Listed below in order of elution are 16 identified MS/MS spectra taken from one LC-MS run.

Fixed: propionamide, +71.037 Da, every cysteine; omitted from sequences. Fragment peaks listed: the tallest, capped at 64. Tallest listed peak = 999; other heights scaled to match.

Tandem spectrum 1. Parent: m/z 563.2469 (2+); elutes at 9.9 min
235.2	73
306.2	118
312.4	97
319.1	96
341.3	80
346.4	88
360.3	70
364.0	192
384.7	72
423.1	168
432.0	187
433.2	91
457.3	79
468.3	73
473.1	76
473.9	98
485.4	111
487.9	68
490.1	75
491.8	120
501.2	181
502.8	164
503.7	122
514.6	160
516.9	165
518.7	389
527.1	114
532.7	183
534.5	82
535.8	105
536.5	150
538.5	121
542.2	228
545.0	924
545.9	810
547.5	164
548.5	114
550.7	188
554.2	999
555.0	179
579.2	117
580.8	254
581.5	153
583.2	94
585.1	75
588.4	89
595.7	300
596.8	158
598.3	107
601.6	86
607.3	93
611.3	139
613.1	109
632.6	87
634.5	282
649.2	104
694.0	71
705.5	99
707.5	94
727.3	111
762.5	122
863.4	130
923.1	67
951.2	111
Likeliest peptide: DFTQSNSGNR [almost certain]
Elemental formula: C44H68N16O19
Cleavages seen: 6 of 9
Source protein: pyruvate carboxylase (Defa_07650, A0ABQ0E6H1)
Protein positions: 550-559
Identified fragments:
  235.2 a2
  346.4 y3
  433.2 y4
  547.5 y5
  554.2 parent-H2O²⁺
  579.2 b5
  634.5 y6
  762.5 y7
  863.4 y8

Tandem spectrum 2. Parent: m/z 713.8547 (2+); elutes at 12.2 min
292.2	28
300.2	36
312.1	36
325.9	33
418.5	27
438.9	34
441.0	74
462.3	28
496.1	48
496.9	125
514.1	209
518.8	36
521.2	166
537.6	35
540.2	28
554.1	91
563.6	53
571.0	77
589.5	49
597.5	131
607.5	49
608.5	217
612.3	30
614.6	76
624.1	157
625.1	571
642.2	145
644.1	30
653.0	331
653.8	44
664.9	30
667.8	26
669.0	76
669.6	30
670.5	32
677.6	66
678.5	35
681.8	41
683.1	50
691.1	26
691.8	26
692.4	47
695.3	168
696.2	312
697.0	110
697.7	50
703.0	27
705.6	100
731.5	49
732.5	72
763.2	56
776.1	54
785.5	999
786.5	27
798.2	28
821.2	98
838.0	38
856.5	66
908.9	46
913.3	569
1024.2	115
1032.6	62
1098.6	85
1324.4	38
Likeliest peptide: LTNNAGAPVADNNR [highly likely]
Elemental formula: C57H95N21O22
Cleavages seen: 5 of 13
Source protein: Catalase (Defa_08420, A0ABQ0E6I3)
Protein positions: 8-21
Identified fragments:
  312.1 b3-NH3
  496.1 b5-H2O
  496.9 b5-NH3
  514.1 b5
  554.1 b6-NH3
  624.1 b7-H2O
  625.1 b7-NH3
  642.2 b7
  705.6 parent-NH3²⁺
  785.5 y7
  786.5 y7 isotope
  821.2 b9-NH3
  856.5 y8
  913.3 y9
  1024.2 b11
  1098.6 y11

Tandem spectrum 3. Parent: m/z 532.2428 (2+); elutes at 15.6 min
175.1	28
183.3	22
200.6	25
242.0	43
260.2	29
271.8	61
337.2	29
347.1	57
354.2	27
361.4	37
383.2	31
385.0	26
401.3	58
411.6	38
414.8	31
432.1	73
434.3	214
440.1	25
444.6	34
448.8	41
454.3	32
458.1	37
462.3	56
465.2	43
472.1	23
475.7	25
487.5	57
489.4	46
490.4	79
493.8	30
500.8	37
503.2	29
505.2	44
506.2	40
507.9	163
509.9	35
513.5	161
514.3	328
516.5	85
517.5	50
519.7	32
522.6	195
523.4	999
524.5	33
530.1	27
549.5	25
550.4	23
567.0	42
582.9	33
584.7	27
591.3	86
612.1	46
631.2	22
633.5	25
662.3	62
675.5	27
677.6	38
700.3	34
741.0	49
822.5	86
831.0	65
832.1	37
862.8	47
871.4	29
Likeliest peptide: QLDCVSGDR [highly likely]
Elemental formula: C41H70N14O17S
Cleavages seen: 4 of 8
Identified fragments:
  175.1 y1
  347.1 y3
  434.3 y4
  514.3 b4-NH3
  523.4 parent-H2O²⁺
  700.3 b6-NH3
  822.5 y7
  871.4 b8-H2O

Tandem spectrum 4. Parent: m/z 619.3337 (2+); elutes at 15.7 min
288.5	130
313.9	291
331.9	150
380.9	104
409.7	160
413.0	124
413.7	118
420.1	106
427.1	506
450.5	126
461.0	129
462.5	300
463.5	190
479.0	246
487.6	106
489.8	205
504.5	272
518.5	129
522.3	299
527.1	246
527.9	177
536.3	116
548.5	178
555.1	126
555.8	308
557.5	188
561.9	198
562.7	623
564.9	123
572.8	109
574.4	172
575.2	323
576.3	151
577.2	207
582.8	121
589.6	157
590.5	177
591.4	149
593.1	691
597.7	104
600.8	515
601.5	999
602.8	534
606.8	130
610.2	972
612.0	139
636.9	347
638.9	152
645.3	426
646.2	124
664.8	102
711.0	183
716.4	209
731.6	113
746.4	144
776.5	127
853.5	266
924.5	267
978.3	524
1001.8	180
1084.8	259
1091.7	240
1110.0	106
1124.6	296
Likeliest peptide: LAEAHAAGQELK [highly likely]
Elemental formula: C53H88N16O18
Cleavages seen: 8 of 11
Source protein: Cadherin domain-containing protein (Defa_25010, A0ABQ0EBK4)
Protein positions: 2755-2766
Identified fragments:
  427.1 y8²⁺
  522.3 b5
  562.7 y11²⁺
  574.4 y5
  575.2 b6-H2O
  576.3 b6-H2O isotope
  593.1 b6
  610.2 parent-H2O²⁺
  645.3 y6
  646.2 y6 isotope
  716.4 y7
  853.5 y8
  924.5 y9
  978.3 b10
  1091.7 b11
  1124.6 y11

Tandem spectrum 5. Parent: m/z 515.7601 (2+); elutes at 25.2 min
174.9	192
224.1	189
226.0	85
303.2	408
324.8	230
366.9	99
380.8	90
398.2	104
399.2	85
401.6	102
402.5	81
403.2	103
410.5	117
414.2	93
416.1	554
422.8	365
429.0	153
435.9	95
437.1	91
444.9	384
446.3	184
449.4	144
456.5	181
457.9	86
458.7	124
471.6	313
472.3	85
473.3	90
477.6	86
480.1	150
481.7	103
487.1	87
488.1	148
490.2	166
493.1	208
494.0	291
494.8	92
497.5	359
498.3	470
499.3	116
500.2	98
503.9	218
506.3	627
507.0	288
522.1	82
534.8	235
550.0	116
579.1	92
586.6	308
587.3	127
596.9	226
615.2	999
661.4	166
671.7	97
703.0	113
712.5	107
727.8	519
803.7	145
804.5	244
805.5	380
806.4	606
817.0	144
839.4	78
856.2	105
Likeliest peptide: ADEEAVLQR [almost certain]
Elemental formula: C42H71N13O17
Cleavages seen: 5 of 8
Source protein: 3-dehydroquinate synthase II family protein (Defa_23910, A0ABQ0EAR3)
Protein positions: 60-68
Identified fragments:
  174.9 y1
  303.2 y2
  398.2 y3-H2O
  416.1 y3
  422.8 y7²⁺
  444.9 b4
  586.6 y5
  615.2 b6
  839.4 b8-NH3
  856.2 b8

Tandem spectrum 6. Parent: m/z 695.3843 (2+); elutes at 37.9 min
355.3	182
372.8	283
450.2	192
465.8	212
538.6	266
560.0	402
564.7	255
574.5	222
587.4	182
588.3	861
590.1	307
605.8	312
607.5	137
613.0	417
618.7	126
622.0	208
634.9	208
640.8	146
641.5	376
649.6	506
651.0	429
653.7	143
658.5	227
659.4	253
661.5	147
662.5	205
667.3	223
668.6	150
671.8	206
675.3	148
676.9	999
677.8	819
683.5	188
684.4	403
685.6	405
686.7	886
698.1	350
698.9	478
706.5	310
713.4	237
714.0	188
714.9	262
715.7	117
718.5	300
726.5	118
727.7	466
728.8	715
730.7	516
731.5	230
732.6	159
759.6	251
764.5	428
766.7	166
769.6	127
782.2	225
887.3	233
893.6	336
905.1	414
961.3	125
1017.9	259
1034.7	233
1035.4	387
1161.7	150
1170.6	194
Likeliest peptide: TLTGIVVSDKNDK [highly likely]
Elemental formula: C59H104N16O22
Cleavages seen: 2 of 12
Source protein: Small ribosomal subunit protein uS17 (rpsQ, A0ABQ0E9I6)
Protein positions: 11-23
Identified fragments:
  355.3 b4-H2O
  588.3 y11²⁺
  684.4 b7
  686.7 parent-H2O²⁺
  706.5 y6

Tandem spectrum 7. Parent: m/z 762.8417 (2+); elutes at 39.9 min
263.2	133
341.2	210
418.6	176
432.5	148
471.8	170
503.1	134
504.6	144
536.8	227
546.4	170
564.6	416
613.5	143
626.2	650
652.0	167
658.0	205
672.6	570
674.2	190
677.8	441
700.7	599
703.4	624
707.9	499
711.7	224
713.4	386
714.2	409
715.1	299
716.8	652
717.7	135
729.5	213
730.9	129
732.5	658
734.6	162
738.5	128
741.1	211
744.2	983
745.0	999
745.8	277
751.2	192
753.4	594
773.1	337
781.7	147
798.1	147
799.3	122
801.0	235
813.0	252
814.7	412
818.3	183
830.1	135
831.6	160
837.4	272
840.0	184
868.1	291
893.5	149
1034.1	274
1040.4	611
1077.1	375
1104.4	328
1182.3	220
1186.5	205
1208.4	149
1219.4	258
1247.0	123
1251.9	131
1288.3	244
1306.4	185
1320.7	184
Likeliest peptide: VAEGQFEMSDQQR [almost certain]
Elemental formula: C62H97N19O24S
Cleavages seen: 6 of 12
Source protein: Methyl-accepting chemotaxis protein (Defa_07370, A0ABQ0E679)
Protein positions: 321-333
Identified fragments:
  546.4 y4
  613.5 y10²⁺
  677.8 y11²⁺
  713.4 y12²⁺
  753.4 parent-H2O²⁺
  893.5 y7
  1040.4 y8

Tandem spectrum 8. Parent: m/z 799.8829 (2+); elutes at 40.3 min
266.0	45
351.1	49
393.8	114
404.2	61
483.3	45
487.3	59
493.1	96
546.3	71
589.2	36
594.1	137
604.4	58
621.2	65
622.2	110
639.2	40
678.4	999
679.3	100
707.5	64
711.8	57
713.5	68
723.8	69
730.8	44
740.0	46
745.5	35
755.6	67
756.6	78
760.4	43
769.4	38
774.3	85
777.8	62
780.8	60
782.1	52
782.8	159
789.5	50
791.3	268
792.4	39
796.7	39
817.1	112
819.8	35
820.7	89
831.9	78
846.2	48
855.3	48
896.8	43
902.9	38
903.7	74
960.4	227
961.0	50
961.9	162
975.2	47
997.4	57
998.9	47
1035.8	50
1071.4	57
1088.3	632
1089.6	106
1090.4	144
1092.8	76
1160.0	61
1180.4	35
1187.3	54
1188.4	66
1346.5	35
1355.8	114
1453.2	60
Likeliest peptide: ENPAVQGNNEAAWAK [almost certain]
Elemental formula: C68H103N21O24
Cleavages seen: 6 of 14
Source protein: Peptidoglycan-associated lipoprotein (pal, A0ABQ0E8Z8)
Protein positions: 130-144
Identified fragments:
  404.2 y3
  483.3 a5
  493.1 b5-H2O
  546.3 y5
  622.2 b6-NH3
  639.2 b6
  678.4 y13²⁺ or b7-H2O
  789.5 y7
  960.4 y9
  1071.4 y10-NH3
  1088.3 y10
  1355.8 y13

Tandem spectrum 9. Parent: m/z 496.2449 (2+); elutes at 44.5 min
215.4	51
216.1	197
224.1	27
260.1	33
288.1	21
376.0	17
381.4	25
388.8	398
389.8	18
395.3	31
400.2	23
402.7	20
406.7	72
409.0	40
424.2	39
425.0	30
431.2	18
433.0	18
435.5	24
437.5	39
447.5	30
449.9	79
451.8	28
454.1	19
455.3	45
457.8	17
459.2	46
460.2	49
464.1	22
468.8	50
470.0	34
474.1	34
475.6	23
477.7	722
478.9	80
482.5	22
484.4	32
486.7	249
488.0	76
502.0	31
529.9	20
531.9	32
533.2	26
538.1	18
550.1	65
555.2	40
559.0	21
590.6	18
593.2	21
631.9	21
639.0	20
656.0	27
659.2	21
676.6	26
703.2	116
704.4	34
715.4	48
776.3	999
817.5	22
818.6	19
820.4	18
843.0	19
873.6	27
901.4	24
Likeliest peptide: TNPELFDR [highly likely]
Elemental formula: C43H66N12O15
Cleavages seen: 2 of 7
Source protein: Phosphoglycerate dehydrogenase (Defa_25000, A0ABQ0EBJ3)
Protein positions: 13-20
Identified fragments:
  216.1 b2
  388.8 y6²⁺
  424.2 b4-H2O
  533.2 y4-NH3
  555.2 b5
  776.3 y6

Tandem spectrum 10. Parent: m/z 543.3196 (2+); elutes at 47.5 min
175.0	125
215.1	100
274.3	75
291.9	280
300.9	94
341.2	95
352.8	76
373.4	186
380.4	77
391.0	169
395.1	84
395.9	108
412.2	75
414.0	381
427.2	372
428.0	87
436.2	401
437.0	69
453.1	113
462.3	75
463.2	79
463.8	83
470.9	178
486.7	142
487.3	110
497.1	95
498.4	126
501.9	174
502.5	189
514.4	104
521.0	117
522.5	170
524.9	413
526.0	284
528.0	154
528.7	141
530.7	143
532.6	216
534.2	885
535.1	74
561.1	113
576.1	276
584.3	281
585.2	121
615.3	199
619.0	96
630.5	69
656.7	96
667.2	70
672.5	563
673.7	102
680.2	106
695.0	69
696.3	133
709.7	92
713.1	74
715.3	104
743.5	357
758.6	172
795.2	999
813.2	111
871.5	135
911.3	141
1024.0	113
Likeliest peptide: LTQAGLEVVR [almost certain]
Elemental formula: C47H84N14O15
Cleavages seen: 9 of 9
Source protein: Phosphoglycerate dehydrogenase (Defa_25000, A0ABQ0EBJ3)
Protein positions: 21-30
Identified fragments:
  175.0 y1
  215.1 b2
  274.3 y2
  373.4 y3
  414.0 b4
  427.2 y8-H2O²⁺
  436.2 y8²⁺
  453.1 b5-H2O
  486.7 y9²⁺
  534.2 parent-H2O²⁺
  584.3 b6
  585.2 b6 isotope
  615.3 y5
  672.5 y6
  696.3 b7-NH3
  713.1 b7
  743.5 y7
  871.5 y8
  911.3 b9

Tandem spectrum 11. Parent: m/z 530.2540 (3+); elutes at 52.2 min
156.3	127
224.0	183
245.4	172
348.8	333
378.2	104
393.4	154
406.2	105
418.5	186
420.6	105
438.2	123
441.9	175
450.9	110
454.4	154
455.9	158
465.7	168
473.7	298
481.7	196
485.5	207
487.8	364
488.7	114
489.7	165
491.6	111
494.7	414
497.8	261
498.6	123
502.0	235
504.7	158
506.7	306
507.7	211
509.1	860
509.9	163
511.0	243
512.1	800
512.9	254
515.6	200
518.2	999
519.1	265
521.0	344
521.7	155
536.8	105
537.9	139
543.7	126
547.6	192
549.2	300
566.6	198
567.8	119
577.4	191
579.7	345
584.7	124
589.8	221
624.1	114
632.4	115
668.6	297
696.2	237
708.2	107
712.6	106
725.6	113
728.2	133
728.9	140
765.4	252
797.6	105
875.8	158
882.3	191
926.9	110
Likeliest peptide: AGTHGEPDKFGVAM(ox)R [highly likely]
Elemental formula: C67H105N21O22S
Cleavages seen: 4 of 14
Source protein: ABC transporter substrate-binding protein (Defa_04420, A0ABQ0E5D5)
Protein positions: 200-214
Identified fragments:
  348.8 y6²⁺
  406.2 b5-H2O
  487.8 y13³⁺
  506.7 y14³⁺
  521.0 b10²⁺
  549.2 y5
  696.2 y6

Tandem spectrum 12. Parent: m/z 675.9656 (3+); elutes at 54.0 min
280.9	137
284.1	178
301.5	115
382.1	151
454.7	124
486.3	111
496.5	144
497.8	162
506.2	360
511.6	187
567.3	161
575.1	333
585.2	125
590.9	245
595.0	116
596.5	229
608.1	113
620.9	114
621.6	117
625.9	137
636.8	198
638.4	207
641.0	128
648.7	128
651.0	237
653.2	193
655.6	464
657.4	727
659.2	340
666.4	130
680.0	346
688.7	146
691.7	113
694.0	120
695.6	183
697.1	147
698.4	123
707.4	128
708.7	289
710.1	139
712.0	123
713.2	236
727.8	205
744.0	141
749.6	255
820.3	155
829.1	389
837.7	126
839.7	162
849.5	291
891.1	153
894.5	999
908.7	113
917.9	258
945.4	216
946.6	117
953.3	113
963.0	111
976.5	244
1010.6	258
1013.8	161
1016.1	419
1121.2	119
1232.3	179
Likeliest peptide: THMGCDNDAPNTMLHAAR [highly likely]
Elemental formula: C80H128N28O28S3
Cleavages seen: 8 of 17
Source protein: Carbon monoxide dehydrogenase (cooS, A0ABQ0EAV4)
Protein positions: 203-220
Identified fragments:
  506.2 y9²⁺
  567.3 y5
  698.4 y6
  829.1 y15²⁺
  891.1 b16²⁺
  894.5 y16²⁺
  945.4 b8
  946.6 b8 isotope
  963.0 y17²⁺
  1010.6 y9

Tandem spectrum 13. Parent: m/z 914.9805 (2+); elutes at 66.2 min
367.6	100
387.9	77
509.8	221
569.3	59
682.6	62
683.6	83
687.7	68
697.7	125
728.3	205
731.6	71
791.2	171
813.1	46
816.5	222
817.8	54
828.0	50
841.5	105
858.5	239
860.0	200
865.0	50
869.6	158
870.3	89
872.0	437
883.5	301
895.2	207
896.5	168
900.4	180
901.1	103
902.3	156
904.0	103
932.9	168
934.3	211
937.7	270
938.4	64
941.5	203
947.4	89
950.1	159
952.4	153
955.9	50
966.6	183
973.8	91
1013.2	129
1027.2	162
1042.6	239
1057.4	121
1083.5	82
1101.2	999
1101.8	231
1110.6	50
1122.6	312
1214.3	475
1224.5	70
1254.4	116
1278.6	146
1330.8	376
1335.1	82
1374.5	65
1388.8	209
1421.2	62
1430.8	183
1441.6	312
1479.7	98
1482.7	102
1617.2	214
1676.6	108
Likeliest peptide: AAACNIIPTSTGAAQAVAK [highly likely]
Elemental formula: C77H133N23O26S
Cleavages seen: 3 of 18
Source protein: Glyceraldehyde-3-phosphate dehydrogenase (gap_1, A0ABQ0EB85)
Protein positions: 203-221
Identified fragments:
  569.3 y6-H2O
  728.3 b7
  816.5 y9
  1013.2 b10
  1083.5 y12-H2O
  1101.2 y12
  1214.3 y13
  1224.5 b13-H2O
  1441.6 y15 or b15

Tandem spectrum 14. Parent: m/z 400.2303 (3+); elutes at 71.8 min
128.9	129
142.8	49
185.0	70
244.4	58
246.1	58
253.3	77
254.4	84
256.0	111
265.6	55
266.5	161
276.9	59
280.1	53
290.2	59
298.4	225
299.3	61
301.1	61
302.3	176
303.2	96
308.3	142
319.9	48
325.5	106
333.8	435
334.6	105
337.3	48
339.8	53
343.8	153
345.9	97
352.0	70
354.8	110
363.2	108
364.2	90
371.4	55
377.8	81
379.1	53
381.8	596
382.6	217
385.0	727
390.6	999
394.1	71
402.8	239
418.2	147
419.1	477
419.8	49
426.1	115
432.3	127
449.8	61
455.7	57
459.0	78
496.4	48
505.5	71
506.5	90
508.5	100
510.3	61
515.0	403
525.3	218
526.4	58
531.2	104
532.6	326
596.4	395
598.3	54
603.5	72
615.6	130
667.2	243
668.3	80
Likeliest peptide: KLPSVAALEDR [almost certain]
Elemental formula: C52H91N15O17
Cleavages seen: 6 of 10
Source protein: Phosphoglycerate kinase (pgk, A0ABQ0EAF9)
Protein positions: 378-388
Identified fragments:
  290.2 y2
  302.3 y5²⁺
  381.8 b8-H2O²⁺
  390.6 b8²⁺
  419.1 y3
  426.1 b4
  525.3 b5
  526.4 b5 isotope
  596.4 b6
  667.2 b7
  668.3 b7 isotope

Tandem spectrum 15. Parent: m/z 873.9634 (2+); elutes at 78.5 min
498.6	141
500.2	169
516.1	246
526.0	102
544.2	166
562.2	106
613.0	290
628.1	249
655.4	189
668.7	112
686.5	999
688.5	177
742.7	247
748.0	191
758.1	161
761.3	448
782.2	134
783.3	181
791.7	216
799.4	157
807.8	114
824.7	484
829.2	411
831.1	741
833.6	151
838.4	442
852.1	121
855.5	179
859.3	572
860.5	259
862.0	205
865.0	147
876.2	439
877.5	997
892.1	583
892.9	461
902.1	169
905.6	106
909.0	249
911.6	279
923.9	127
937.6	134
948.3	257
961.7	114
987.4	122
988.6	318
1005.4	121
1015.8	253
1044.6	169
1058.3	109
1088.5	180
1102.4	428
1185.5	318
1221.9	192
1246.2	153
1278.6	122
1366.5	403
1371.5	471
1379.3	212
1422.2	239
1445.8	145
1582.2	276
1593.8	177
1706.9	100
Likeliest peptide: LLGEITDGLSADEASKK [highly likely]
Elemental formula: C74H127N19O29
Cleavages seen: 4 of 16
Source protein: Iron-containing alcohol dehydrogenase (Defa_02480, A0ABQ0E565)
Protein positions: 316-332
Identified fragments:
  544.2 y5-H2O
  562.2 y5
  761.3 y15²⁺
  799.4 b8
  865.0 parent-H2O²⁺
  948.3 y9
  987.4 y10-H2O
  1005.4 y10
  1185.5 b12

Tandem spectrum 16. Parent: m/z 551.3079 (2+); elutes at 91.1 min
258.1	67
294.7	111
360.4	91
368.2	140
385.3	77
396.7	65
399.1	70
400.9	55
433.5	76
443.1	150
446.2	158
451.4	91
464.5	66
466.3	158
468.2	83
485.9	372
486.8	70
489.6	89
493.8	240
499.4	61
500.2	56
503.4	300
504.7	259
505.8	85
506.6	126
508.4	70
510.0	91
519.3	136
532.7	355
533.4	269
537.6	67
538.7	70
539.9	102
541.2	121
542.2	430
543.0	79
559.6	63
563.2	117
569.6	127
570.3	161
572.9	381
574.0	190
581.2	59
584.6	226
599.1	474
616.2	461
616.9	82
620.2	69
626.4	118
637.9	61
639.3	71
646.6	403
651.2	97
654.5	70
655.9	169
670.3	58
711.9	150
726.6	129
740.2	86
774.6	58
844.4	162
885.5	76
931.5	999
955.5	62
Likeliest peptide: AVSDILGGLEK [almost certain]
Elemental formula: C48H84N12O17
Cleavages seen: 6 of 10
Source protein: Polyribonucleotide nucleotidyltransferase (pnp, A0ABQ0EBN0)
Protein positions: 301-311
Identified fragments:
  446.2 y4
  466.3 y9²⁺
  468.2 b5-H2O
  485.9 b5
  486.8 b5 isotope
  503.4 y5
  542.2 parent-H2O²⁺
  581.2 b6-H2O
  599.1 b6
  616.2 y6
  844.4 y8
  931.5 y9
  955.5 b10

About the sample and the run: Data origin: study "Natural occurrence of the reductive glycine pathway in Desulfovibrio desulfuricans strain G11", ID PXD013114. The analysed material came from Desulfovibrio falkowii. Tests whether Desulfovibrio desulfuricans strain G11 fixes CO2 through the reductive glycine pathway. Label-free proteomes of cells grown autotrophically (H2/CO2/sulphate) were compared with cells grown heterotrophically with added acetate (acetate/H2/CO2/sulphate), in biological replicates; only two heterotrophic runs are in this set. Experimental condition: strain: G11 (DSM 7057); material: cells; medium: heterotrophic (acetate/H2/CO2/sulphate); time: late exponential phase. Digest: trypsin. MS2 spectra: CID, acquired on LTQ Orbitrap. Fragments were measured at unit resolution, so match them within 0.5 m/z.